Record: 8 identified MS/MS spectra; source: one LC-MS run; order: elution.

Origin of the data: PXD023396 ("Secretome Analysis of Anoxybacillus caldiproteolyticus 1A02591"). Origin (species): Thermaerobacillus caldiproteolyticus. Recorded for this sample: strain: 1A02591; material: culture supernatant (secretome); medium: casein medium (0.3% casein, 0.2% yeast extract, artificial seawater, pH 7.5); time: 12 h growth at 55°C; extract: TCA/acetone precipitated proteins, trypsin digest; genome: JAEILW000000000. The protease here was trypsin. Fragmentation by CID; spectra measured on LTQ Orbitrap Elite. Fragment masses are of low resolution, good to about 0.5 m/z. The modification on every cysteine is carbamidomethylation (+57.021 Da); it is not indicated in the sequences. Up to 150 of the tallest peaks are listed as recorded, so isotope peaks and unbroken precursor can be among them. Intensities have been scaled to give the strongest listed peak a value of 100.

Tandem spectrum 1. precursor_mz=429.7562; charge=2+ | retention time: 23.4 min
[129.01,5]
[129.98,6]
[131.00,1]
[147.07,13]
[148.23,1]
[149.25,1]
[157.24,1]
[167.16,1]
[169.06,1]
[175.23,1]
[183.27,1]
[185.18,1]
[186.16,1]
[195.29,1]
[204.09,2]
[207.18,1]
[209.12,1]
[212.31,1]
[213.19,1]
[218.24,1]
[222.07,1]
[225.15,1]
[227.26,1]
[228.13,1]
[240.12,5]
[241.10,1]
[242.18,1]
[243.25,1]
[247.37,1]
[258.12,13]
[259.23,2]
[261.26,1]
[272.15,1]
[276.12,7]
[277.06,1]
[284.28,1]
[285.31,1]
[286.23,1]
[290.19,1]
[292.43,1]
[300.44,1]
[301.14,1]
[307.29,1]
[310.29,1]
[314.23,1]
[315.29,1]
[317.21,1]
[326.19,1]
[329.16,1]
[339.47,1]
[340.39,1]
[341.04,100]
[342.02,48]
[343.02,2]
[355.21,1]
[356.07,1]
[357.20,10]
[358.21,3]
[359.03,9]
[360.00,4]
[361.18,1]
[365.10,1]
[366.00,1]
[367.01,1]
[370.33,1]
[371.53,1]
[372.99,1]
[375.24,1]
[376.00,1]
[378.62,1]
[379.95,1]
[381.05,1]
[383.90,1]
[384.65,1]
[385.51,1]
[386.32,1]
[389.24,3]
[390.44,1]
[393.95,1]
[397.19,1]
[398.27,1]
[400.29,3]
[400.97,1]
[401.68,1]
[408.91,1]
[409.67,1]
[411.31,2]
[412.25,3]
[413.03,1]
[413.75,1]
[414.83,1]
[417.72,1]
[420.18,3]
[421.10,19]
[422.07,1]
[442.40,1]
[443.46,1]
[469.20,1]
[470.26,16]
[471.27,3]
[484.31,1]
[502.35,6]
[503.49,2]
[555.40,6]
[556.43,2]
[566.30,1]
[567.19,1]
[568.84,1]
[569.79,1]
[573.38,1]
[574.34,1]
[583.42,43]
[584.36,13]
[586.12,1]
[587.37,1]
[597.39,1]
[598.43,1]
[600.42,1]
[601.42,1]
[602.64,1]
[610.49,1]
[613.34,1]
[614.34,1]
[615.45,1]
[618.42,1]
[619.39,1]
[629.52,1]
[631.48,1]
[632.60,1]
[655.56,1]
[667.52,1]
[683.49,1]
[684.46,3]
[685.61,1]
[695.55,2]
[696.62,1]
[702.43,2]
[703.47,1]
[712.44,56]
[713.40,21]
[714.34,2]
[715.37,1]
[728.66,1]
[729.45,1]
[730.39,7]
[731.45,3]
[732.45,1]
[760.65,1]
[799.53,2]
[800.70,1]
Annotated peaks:
147.07	y1
258.12	y2-H2O
276.12	y2
357.20	b3
358.21	b3 isotope
389.24	y3
390.44	y3 isotope
470.26	b4
471.27	b4 isotope
502.35	y4
503.49	y4 isotope
555.40	a5
583.42	b5
584.36	b5 isotope
712.44	b6
713.40	b6 isotope
Putative peptide: RAEILEK
Reliability: high, 98%
Mods: none
Calculated mass: 857.4971 Da
Observed mass: 857.498 Da

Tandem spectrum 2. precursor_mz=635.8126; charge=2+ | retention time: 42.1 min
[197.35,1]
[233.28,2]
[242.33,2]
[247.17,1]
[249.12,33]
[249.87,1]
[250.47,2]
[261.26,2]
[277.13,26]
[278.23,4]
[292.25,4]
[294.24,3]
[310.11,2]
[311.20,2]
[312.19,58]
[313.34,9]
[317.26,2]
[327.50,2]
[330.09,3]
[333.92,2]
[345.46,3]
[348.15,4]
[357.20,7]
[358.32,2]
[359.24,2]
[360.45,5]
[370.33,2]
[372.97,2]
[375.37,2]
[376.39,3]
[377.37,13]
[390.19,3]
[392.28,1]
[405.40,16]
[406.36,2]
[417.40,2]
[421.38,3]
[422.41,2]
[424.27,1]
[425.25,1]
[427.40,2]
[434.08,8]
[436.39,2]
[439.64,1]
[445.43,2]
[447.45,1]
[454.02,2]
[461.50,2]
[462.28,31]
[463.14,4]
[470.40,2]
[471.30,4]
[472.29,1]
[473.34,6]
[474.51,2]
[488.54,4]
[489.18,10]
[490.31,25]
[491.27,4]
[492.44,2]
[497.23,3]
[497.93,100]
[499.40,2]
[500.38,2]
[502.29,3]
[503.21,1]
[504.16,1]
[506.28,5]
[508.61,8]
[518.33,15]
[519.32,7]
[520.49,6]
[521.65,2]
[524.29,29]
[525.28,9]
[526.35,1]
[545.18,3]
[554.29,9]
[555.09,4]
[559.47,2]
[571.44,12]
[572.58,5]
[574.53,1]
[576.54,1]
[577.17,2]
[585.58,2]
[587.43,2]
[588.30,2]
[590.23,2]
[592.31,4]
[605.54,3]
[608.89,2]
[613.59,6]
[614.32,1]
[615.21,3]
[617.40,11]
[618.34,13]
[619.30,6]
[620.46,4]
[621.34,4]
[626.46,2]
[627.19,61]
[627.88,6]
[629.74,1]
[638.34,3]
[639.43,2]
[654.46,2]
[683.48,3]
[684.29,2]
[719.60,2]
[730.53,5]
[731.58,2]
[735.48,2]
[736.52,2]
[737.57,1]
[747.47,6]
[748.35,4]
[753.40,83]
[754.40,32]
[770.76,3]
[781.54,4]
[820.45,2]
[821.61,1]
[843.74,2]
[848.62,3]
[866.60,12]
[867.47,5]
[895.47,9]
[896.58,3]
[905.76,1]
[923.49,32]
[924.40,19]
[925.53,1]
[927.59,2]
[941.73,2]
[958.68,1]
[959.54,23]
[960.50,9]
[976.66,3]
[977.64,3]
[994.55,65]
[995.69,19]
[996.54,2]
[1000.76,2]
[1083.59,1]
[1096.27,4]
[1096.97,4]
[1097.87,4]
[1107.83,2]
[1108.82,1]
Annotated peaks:
249.12	a2
277.13	b2
294.24	y2-H2O
312.19	y2
377.37	y6++ or a4
405.40	b4
406.36	b4 isotope
434.08	y7++
462.28	y8++
490.31	a5
497.93	y9++
506.28	y4-H2O
518.33	b5
519.32	b5 isotope
524.29	y4
525.28	y4 isotope
554.29	y10++
627.19	p-H2O++
638.34	y5
747.47	b7
748.35	b7 isotope
753.40	y6
754.40	y6 isotope
866.60	y7
867.47	y7 isotope
923.49	y8
924.40	y8 isotope
959.54	b9
960.50	b9 isotope
994.55	y9
995.69	y9 isotope
Putative peptide: YLAGIDNPDHR
Reliability: high, 99%
Mods: none
Calculated mass: 1269.6102 Da
Observed mass: 1269.611 Da

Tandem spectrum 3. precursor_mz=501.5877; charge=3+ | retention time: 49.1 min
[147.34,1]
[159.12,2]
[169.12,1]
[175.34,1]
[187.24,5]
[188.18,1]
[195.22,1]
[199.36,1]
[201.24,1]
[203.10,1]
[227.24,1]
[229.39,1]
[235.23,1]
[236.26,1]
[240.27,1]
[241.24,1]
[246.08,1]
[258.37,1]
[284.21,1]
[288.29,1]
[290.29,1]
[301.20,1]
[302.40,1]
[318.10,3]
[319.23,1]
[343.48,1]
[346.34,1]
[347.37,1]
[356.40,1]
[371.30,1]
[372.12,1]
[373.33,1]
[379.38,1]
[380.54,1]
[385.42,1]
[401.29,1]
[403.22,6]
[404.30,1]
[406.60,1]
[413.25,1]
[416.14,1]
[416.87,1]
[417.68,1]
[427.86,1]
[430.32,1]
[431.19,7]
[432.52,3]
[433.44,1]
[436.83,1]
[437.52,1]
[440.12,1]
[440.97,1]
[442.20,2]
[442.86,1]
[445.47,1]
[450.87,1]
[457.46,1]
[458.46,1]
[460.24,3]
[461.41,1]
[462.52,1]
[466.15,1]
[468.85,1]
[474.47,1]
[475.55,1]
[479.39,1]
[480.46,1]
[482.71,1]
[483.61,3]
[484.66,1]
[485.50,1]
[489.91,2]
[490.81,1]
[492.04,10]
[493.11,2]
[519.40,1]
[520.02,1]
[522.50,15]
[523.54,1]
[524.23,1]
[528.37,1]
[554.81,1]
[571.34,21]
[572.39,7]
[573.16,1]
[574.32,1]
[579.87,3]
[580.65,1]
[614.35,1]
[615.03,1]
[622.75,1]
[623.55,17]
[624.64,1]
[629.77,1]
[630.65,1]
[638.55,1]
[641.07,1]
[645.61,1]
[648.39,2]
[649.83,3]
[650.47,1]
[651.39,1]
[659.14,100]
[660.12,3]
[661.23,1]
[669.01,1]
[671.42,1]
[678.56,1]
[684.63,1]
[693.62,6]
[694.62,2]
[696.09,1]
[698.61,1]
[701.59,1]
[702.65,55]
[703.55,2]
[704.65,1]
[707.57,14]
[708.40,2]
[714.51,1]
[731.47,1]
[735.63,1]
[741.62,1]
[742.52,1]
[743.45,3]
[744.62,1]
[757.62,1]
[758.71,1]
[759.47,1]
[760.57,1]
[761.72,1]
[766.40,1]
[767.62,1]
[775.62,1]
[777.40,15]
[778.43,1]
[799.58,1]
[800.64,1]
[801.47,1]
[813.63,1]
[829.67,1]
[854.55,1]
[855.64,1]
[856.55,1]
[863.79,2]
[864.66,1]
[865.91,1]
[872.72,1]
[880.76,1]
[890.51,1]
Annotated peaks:
159.12	a2
187.24	b2
522.50	y9++ or b10++
579.87	y10++
623.55	y11++
649.83	y12-H2O++
659.14	y12++
702.65	y13++
743.45	y7
744.62	y7 isotope
Putative peptide: VSASDYHPEGLTVK
Reliability: high, 99%
Mods: none
Calculated mass: 1501.7413 Da
Observed mass: 1501.741 Da

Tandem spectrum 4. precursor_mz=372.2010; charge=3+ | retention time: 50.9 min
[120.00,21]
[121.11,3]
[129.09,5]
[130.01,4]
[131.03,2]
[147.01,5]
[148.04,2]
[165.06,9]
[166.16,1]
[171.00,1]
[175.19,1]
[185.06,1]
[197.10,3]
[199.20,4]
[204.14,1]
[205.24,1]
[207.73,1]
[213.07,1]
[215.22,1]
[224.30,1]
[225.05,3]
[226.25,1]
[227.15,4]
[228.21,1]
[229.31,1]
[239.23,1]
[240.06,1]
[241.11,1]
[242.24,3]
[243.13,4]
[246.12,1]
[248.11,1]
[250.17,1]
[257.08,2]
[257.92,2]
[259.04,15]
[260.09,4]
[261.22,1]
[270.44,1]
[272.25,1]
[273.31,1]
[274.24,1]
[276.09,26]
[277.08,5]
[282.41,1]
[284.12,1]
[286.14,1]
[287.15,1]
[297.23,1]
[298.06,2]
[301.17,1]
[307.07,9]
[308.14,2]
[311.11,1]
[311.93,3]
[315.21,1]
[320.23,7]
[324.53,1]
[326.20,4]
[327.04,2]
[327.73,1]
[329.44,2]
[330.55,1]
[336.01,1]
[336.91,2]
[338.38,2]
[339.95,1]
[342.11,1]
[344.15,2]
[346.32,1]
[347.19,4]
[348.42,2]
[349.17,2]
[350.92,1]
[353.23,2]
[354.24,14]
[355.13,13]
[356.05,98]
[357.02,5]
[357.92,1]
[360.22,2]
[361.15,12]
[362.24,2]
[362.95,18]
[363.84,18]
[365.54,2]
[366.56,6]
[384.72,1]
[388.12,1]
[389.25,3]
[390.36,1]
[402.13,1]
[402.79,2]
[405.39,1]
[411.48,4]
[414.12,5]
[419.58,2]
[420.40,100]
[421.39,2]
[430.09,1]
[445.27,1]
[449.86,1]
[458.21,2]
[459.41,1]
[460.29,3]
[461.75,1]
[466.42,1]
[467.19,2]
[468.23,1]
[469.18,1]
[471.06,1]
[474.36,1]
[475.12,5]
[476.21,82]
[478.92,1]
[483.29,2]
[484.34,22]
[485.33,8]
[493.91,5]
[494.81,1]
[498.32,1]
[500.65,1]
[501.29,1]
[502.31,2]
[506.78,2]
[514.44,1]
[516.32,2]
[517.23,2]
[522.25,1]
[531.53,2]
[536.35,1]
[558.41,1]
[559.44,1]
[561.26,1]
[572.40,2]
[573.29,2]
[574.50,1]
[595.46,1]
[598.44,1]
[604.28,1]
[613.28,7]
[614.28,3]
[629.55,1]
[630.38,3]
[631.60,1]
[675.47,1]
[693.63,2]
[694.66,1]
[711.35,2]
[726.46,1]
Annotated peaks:
120.00	imm. F
129.09	y1-H2O
147.01	y1
259.04	b2-NH3 or y2-NH3
276.09	y2 or b2
307.07	y5++
320.23	b5++
347.19	y3
361.15	a3
363.84	y6++
389.25	b3
390.36	b3 isotope
420.40	y7++ or b7++
476.21	y4
484.34	y8++
502.31	b4
613.28	y5
614.28	y5 isotope
Putative peptide: FQLLHEAEK
Reliability: high, 99%
Mods: none
Calculated mass: 1113.5819 Da
Observed mass: 1113.581 Da

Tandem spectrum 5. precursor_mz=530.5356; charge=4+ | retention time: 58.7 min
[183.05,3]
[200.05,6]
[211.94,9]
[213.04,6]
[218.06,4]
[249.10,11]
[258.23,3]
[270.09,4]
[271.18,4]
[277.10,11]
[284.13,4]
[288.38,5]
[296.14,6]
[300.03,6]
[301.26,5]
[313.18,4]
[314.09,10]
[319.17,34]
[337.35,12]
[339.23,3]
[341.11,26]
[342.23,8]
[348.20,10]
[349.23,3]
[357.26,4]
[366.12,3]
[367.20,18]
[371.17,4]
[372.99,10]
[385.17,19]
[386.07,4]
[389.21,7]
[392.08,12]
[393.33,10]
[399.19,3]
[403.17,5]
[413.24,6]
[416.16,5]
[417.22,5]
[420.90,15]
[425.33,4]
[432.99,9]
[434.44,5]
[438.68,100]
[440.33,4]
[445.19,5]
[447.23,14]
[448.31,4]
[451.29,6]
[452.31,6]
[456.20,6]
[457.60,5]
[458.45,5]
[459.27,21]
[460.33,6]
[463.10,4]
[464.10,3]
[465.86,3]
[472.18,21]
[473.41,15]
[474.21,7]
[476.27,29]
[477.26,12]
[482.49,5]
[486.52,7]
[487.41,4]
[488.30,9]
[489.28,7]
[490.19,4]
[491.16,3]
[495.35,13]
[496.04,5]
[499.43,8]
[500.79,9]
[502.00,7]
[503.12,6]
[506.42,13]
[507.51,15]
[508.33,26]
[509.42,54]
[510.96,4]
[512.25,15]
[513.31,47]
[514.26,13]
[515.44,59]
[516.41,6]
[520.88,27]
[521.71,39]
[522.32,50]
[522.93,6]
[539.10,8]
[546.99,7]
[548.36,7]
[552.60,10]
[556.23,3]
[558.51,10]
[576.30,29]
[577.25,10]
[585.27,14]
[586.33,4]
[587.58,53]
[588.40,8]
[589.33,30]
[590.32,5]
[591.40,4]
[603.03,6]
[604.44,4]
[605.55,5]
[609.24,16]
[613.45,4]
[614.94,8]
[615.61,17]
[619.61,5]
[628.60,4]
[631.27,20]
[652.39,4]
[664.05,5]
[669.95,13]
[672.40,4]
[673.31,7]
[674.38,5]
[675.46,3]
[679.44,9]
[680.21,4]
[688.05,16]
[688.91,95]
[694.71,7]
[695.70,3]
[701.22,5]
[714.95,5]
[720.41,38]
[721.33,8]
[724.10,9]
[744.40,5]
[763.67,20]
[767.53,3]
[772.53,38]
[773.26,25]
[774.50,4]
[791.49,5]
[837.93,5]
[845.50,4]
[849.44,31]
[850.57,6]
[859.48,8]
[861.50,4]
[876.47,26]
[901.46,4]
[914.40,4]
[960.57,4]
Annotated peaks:
249.10	a2
277.10	b2
284.13	y2
348.20	b3
447.23	b4
448.31	b4 isotope
513.31	b10-H2O++
515.44	y16+++
522.32	b10++
539.10	y11++
576.30	b5
577.25	b5 isotope
587.58	y12++
673.31	b6
720.41	y7
721.33	y7 isotope
724.10	y15++
744.40	b7
772.53	y16++
859.48	b8
Putative peptide: IYAVEPADSPVLSGGKPGPHK
Reliability: high, 99%
Mods: none
Calculated mass: 2118.1110 Da
Observed mass: 2118.113 Da

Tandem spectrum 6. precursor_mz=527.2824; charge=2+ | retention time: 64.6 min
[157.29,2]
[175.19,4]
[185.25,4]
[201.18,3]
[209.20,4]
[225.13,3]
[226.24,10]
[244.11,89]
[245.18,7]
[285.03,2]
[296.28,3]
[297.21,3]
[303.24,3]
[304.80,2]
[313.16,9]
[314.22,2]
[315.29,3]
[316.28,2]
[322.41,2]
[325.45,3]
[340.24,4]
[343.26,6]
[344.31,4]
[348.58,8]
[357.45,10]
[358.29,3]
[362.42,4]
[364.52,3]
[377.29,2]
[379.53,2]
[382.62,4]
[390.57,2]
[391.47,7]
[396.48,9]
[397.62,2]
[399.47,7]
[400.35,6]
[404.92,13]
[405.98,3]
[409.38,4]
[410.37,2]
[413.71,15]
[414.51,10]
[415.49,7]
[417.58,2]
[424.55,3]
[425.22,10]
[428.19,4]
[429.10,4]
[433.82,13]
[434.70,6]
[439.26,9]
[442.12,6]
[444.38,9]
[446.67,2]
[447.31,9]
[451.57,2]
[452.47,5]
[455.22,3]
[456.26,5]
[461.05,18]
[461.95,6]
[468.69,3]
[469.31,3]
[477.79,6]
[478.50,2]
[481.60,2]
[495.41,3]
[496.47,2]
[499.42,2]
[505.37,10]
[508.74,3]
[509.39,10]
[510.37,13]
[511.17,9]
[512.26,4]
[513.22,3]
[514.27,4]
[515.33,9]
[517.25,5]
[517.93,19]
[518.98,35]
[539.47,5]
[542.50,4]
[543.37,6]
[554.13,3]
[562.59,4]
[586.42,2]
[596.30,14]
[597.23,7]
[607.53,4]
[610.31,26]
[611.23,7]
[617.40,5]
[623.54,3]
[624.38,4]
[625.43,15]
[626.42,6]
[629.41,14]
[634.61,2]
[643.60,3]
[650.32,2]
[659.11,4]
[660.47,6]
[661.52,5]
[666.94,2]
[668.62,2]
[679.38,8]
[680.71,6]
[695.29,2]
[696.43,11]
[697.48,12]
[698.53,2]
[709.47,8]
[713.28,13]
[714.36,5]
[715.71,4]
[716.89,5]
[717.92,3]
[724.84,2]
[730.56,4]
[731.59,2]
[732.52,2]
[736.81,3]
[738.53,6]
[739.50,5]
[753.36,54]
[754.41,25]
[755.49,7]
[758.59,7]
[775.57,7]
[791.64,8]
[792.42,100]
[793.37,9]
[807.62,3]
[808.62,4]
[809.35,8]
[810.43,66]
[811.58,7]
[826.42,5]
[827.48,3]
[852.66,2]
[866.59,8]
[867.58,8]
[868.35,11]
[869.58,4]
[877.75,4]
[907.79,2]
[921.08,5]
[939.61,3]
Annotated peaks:
225.13	b2
226.24	y2-H2O
244.11	y2
296.28	b3
425.22	b4
444.38	y4
515.33	y5
610.31	b6
611.23	b6 isotope
629.41	y6
679.38	b7-H2O
697.48	b7
698.53	b7 isotope
792.42	b8-H2O
810.43	b8
811.58	b8 isotope
Putative peptide: [-17.0265]-QLAENASIPK
Reliability: high, 99%
Mods: cyclisation to pyroglutamate on the N-terminus
Calculated mass: 1052.5502 Da
Observed mass: 1052.550 Da

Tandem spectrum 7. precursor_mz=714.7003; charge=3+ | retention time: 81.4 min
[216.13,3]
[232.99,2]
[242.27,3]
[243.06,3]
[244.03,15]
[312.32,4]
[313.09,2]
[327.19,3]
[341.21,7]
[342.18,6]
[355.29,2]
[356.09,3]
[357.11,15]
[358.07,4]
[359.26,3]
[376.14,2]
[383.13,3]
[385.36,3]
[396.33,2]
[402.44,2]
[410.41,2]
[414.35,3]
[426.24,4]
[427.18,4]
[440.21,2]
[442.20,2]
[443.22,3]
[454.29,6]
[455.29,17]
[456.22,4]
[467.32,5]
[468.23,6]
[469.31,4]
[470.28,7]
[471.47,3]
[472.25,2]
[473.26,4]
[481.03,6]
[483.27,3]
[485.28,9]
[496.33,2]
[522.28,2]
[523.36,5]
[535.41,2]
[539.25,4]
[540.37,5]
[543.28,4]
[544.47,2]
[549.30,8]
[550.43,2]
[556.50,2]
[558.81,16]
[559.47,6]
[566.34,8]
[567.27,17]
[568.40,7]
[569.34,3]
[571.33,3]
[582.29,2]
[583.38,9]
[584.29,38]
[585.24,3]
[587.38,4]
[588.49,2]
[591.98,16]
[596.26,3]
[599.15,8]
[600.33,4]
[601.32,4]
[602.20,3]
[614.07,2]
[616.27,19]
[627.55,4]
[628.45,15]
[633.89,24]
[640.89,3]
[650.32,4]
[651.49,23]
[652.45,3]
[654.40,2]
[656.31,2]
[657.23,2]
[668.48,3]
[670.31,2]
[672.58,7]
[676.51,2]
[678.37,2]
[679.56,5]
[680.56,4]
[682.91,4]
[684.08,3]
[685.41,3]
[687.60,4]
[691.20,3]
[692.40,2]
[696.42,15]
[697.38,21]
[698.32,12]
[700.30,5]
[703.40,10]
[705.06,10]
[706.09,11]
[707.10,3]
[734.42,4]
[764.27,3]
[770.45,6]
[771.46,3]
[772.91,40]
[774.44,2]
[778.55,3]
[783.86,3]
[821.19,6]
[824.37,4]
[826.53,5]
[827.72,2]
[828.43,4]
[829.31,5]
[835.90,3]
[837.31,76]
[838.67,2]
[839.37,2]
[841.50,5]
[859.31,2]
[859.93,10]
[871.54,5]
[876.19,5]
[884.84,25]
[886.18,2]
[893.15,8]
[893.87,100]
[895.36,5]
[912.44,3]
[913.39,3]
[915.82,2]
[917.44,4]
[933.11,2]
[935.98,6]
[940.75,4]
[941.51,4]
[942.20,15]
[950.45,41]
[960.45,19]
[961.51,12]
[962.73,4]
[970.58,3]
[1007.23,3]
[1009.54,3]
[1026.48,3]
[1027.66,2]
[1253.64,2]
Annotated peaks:
244.03	b2
357.11	b3
358.07	b3 isotope
455.29	y4-H2O
470.28	b4
471.47	b4 isotope
473.26	y4
558.81	y9++
591.98	b10++
599.15	b5
600.33	b5 isotope
616.27	y10++
633.89	y16+++
651.49	y11++
705.06	b12++
734.42	y6
837.31	y14++
893.87	y15++
912.44	b8
950.45	y16++
960.45	y8
961.51	y8 isotope
1026.48	b9
Putative peptide: GWILENQANRPEFNAINR
Reliability: high, 99%
Mods: none
Calculated mass: 2141.0766 Da
Observed mass: 2141.079 Da

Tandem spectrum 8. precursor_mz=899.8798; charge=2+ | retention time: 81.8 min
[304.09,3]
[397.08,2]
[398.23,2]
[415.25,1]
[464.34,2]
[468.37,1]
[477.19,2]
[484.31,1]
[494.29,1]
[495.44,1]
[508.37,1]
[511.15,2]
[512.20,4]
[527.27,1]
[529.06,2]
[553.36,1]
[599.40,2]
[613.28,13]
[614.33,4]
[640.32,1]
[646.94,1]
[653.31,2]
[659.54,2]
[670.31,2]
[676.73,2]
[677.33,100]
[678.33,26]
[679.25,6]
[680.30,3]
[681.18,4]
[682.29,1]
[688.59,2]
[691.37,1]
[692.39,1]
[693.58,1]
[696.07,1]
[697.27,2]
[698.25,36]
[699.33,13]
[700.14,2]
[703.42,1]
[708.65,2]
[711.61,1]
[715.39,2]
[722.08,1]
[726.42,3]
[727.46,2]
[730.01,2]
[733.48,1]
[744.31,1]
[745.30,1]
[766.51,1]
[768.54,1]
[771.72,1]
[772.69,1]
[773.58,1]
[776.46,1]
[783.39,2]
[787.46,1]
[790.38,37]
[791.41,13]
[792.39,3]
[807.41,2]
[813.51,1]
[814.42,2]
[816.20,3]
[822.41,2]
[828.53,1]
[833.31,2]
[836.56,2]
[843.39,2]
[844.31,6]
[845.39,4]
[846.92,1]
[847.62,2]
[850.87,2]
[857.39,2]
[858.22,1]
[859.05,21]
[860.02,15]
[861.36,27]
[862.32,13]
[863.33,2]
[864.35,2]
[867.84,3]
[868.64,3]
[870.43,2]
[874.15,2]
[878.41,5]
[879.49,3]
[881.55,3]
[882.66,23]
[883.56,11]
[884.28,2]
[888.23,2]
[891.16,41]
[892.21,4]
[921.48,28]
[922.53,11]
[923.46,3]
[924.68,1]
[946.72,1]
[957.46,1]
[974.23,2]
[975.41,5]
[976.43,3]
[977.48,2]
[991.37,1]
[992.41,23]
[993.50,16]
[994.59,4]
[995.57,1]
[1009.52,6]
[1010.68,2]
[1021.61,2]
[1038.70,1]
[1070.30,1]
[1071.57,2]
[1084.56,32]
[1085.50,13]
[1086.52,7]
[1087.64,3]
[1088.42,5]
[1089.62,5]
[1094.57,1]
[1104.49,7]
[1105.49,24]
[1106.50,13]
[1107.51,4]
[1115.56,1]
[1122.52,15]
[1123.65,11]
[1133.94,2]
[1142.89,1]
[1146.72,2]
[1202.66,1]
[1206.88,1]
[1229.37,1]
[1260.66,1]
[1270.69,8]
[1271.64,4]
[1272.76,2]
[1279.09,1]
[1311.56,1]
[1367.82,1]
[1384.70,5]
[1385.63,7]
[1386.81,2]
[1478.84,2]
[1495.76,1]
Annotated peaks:
304.09	y2
398.23	b4-NH3
512.20	b5-NH3
677.33	y5
678.33	y5 isotope
697.27	b6-H2O
698.25	b6-NH3
699.33	b6-NH3 isotope
715.39	b6
790.38	y6
791.41	y6 isotope
861.36	b7-NH3
862.32	b7-NH3 isotope
878.41	b7
879.49	b7 isotope
891.16	p-H2O++
921.48	y7
922.53	y7 isotope
992.41	b8-NH3
993.50	b8-NH3 isotope
1009.52	b8
1010.68	b8 isotope
1084.56	y8
1085.50	y8 isotope
1104.49	b9-H2O
1105.49	b9-NH3
1106.50	b9-NH3 isotope
1122.52	b9
1123.65	b9 isotope
1270.69	y9
1271.64	y9 isotope
1384.70	y10
Putative peptide: QGNDNWYMLPM[+15.9949]EER
Reliability: high, 99%
Mods: oxidation on M11
Calculated mass: 1797.7451 Da
Observed mass: 1797.745 Da